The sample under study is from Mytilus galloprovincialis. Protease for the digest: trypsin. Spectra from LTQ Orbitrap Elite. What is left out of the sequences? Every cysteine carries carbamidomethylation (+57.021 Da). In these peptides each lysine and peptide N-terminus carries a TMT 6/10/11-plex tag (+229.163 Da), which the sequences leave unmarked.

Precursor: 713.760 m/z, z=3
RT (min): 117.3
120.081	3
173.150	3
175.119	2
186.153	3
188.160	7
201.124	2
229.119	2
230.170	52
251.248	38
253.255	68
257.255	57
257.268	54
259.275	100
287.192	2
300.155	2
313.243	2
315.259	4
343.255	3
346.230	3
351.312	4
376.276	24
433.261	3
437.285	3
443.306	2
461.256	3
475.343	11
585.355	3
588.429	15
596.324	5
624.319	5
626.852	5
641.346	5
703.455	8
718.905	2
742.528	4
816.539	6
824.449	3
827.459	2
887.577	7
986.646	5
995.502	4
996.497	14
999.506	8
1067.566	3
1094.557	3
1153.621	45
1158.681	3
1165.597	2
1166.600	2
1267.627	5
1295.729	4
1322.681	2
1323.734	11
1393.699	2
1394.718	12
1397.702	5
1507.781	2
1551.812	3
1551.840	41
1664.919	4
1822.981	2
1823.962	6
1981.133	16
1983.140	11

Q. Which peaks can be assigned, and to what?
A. 230.170: tag ion; 287.192: b1; 300.155: int ALD; 346.230: a2; 376.276: y1; 433.261: a3; 461.256: b3; 475.343: y2; 588.429: y3; 596.324: a4; 624.319: b4; 626.852: b8 2+; 703.455: y4; 718.905: b10 2+; 816.539: y5; 824.449: b12-NH3 2+; 887.577: y6; 986.646: y7; 1153.621: b7; 1295.729: a9; 1323.734: b9; 1551.840: b11; 1664.919: b12

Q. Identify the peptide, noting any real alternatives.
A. GSSYKGDVALDLVK
Conf.: firm, 99%

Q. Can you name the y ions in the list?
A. y1, y2, y3, y4, y5, y6 and y7.

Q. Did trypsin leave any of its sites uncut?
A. 1 left uncut: after K5.

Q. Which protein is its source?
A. Uncharacterized protein (MGAL_10B013252, A0A8B6GPB5), residues 718 to 731 (other genes whose proteins hold it: 1).